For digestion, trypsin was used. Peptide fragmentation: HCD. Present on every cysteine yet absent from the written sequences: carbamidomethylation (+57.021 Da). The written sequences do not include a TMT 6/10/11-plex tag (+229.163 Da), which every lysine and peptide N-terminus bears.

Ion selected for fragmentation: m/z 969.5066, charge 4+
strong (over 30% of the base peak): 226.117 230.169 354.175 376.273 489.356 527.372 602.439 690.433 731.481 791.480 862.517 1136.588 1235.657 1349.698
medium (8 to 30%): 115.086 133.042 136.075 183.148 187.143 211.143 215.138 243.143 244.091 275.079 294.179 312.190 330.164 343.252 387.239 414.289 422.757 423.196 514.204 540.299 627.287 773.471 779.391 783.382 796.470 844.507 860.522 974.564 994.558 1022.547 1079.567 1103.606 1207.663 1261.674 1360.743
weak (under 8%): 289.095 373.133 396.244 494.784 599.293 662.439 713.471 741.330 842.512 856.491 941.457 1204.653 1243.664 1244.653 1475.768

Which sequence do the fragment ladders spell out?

The 4+ precursor ion, m/z 969.5066, has neutral mass 3873.997 Da.

y series, read from the C-terminus, beginning at water plus a proton (19.018):
y1 376.273: +357.255 = K(+229.16)
y2 489.356: +113.083 = L/I
y3 602.439: +113.083 = L/I
y4 731.481: +129.042 = E
y5 860.522: +129.041 = E
y6 974.564: +114.042 = N
y7 1103.606: +129.042 = E
y8 1204.653: +101.047 = T
y9 1261.674: +57.021 = G
y10 1360.743: +99.069 = V
y11 1475.768: +115.025 = D
Delta (MH+ - last y): 2399.24 = a gap that this step does not resolve

b ladder from the N-terminus, baseline proton = 1.007:
b1 343.252: +342.245 = L/I with the terminal +229.16
b2 414.289: +71.037 = A
b3 527.372: +113.083 = L/I
b4 690.433: +163.061 = Y
b5 791.480: +101.047 = T
b6 862.517: +71.037 = A
b7 1022.547: +160.030 = C(+57.02)
b8 1079.567: +57.020 = G
b9 1136.588: +57.021 = G
b10 1235.657: +99.069 = V
b11 1349.698: +114.041 = N

Given the precursor mass, the b ion at 1349.698 and the y ion at 1475.768 break bonds that are 1050.55 apart: a gap that this step does not resolve

Result: LALYTACGGVN<1050.55>DVGTENEELLK, incomplete where a mass is shown. Mass does not tell L from I, so L stands for either.

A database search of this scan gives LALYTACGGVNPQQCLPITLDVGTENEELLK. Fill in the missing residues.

Gap 1050.55 -> PQQC[Carbamidomethyl]LPITL (1050.553)
Peptide mass: 3874.026 Da (calculated).

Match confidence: confident, 99%
Peak assignments: 376.273: y1, 489.356: y2, 602.439: y3, 731.481: y4, 860.522: y5, 974.564: y6, 1103.606: y7, 1204.653: y8, 1261.674: y9, 1360.743: y10, 1475.768: y11, 343.252: b1, 414.289: b2, 527.372: b3, 690.433: b4, 791.480: b5, 862.517: b6, 1022.547: b7, 1079.567: b8, 1136.588: b9, 1235.657: b10, 1349.698: b11, 713.471: y4-18, 842.512: y5-18, 1243.664: y9-18, 1244.653: y9-17, 773.471: b5-18, 844.507: b6-18, 662.439: a4, 994.558: a7, 1207.663: a10, 183.148: LP-28 internal, 187.143: IT-28 internal, 211.143: LP internal, 215.138: IT internal, 226.117: PQ internal, 244.091: EN internal, 275.079: CGG internal, 289.095: QC internal, 294.179: PIT-18 internal, 312.190: PIT internal, 330.164: TLD internal, 354.175: PQQ internal, 373.133: ENE internal, 514.204: PQQC internal, 540.299: PITLD internal, 627.287: PQQCL internal, 133.042: C(cam) immonium, 136.075: Y immonium, 230.169: cleaved tag